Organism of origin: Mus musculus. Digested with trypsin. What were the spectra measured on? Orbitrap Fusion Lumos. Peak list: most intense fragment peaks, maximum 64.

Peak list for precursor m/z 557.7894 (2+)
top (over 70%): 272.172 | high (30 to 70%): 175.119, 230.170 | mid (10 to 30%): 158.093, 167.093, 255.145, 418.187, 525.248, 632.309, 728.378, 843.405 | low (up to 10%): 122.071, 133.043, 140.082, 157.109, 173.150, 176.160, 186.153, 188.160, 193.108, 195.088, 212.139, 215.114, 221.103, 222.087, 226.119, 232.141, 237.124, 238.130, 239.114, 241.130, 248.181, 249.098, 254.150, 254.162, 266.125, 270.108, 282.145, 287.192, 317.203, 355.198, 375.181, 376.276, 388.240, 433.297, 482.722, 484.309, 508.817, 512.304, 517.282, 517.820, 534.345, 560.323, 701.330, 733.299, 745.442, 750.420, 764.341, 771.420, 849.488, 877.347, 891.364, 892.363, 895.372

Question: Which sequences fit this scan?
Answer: [TMT6plex]-GPQTDDPR
ID confidence: probable

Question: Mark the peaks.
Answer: {"y(1)-18": 157.11, "y(1)-17": 158.09, "y(1)": 175.12, "int PQ": 226.12, "tag ion": 230.17, "y(2)-18": 254.16, "y(2)-17": 255.15, "y(2)": 272.17, "b(1)": 287.19, "a(3)": 484.31, "b(3)": 512.30, "b(5)": 728.38, "b(6)": 843.41}

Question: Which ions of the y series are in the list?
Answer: y1 and y2.

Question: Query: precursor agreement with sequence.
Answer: Error +2.2 ppm vs. calculated m/z 557.7881.